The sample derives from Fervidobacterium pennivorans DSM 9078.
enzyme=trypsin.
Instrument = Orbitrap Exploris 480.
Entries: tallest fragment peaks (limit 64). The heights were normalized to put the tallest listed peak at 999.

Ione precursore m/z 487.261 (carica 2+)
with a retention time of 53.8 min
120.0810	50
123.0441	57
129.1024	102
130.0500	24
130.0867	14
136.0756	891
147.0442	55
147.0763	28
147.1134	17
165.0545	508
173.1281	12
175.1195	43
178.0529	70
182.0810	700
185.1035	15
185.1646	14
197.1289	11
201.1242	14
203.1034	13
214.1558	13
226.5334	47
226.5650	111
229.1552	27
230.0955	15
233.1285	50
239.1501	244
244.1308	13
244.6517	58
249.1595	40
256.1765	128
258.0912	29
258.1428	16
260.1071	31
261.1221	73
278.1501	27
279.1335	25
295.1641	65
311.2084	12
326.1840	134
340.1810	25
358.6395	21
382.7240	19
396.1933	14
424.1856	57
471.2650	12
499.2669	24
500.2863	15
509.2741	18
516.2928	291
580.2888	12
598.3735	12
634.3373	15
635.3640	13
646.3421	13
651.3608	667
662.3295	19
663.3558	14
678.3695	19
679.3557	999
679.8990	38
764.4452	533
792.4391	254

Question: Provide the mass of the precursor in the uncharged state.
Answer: 972.507 Da, the result of (m/z minus 1.00728) times 2.

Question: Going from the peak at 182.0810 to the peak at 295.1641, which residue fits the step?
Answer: The observed gap, 113.0831, agrees with the residue mass of leucine or isoleucine (L/I), 113.0841.

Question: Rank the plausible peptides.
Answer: VRPYYIY (good)

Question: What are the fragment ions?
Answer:
136.0756,imm(Y)
182.0810,y1
233.1285,internal PY-CO
239.1501,b2-NH3
256.1765,b2
261.1221,internal PY
295.1641,y2
340.1810,b5++
424.1856,internal PYY
499.2669,b4-NH3
516.2928,b4
580.2888,internal RPYY
651.3608,a5
662.3295,b5-NH3
679.3557,b5
764.4452,a6
792.4391,b6

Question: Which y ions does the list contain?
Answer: y1 and y2.

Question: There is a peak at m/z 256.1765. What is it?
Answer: Peak m/z 256.1765 -> b2: the first 2 residues (VR), charge 1+.

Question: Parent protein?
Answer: L-lysine 2,3-aminomutase (Ferpe_0541, H9UAY6), residues 286 to 292.

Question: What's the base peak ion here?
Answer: Assignment for m/z 679.3557: b5, i.e. the first 5 residues (VRPYY), charge 1+.